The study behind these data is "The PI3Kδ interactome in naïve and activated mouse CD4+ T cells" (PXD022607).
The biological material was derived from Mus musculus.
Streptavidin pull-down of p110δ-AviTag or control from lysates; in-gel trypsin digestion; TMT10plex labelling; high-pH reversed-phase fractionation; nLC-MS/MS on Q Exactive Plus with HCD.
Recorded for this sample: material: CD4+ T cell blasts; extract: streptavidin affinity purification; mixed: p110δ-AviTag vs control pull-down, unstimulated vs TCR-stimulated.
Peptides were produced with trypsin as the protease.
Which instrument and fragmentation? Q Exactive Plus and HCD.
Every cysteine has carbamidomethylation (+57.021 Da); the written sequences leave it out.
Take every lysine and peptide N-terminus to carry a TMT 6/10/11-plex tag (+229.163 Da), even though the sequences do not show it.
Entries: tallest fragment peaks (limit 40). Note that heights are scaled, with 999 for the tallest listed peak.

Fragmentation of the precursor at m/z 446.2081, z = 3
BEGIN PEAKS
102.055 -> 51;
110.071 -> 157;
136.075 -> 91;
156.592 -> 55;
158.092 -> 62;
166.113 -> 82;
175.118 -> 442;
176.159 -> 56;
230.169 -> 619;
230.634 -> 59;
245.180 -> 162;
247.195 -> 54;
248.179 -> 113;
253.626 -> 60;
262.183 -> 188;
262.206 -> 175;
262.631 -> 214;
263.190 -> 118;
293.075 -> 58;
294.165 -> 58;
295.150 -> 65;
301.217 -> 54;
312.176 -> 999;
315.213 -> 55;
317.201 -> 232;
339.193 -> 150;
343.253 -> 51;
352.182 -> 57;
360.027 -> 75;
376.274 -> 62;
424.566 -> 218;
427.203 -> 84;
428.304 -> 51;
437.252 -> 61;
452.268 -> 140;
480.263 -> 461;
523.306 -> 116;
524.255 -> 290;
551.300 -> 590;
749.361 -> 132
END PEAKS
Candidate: SYAM(ox)DPDHR
Est. probability: 99%
Mods: oxidation on M4
Mass error: -4.2 ppm
Share of listed intensity explained: 71%
Source protein: AP-3 complex subunit beta-1 (Ap3b1, Q9Z1T1)
Measured neutral mass: 1335.602 Da
Order taken from the database: M4-D5
Peak annotations: y1 = 175.118, y2 = 312.176, y2 2+ = 156.592, y3 = 427.203, y4 = 524.255, y4 2+ = 262.631, b1 = 317.201, b2 = 480.263, b3 = 551.300, y1-NH3 = 158.092, y2-H2O = 294.165, y2-NH3 = 295.150, y4-H2O 2+ = 253.626, b5-CH4SO = 749.361, a2 = 452.268, a3 = 523.306, imm(H) = 110.071, imm(Y) = 136.075, whole tag = 230.169